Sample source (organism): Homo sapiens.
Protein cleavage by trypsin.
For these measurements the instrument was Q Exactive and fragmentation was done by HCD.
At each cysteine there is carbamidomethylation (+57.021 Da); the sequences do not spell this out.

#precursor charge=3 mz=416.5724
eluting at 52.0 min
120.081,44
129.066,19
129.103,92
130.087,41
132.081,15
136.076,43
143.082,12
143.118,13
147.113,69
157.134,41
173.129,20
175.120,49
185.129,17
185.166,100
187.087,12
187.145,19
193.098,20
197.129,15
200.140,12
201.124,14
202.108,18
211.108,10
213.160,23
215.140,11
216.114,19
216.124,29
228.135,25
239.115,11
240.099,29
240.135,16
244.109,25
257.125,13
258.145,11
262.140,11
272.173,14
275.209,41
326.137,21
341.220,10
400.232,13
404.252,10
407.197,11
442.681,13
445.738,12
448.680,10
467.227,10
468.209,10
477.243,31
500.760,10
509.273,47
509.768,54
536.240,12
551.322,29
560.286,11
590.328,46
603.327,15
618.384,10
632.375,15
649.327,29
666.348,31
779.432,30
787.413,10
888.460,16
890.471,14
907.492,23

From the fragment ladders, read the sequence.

The neutral mass calculated from the precursor m/z 416.5724 and charge 3+ is 1246.695 Da.

y ions, from the C-terminus, starting at water plus a proton (19.018):
y1 147.113: +128.095 = K
y2 275.209: +128.096 = K
y3 404.252: +129.043 = E
y4 551.322: +147.070 = F
y5 666.348: +115.026 = D
y6 779.432: +113.084 = L/I
y7 907.492: +128.060 = Q
Beyond the last y ion, up to the whole peptide (MH+): 340.21 = an unread stretch

b series, N-terminal end first, starting from the mass of a proton (1.007):
b2 213.160: +212.153 = tentatively L/I + V, order unknown
b3 341.220: +128.060 = Q

Sequence with mass gaps: [212.153 Da]QQLDFEKK. Each L may be isoleucine.

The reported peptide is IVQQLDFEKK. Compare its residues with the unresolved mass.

212.153: IV, 212.152 by calculation
The peptide's calculated mass is 1246.692 Da.

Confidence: confident, 99%
Matched peaks:
120.081	imm(F)
129.103	y(1)-H2O
130.087	y(1)-NH3
147.113	y(1)
185.166	a(2)
213.160	b(2)
275.209	y(2)
341.220	b(3)
404.252	y(3)
445.738	y(7)-NH3++
509.273	y(8)-H2O++
509.768	y(8)-NH3++
551.322	y(4)
649.327	y(5)-NH3
666.348	y(5)
779.432	y(6)
890.471	y(7)-NH3
907.492	y(7)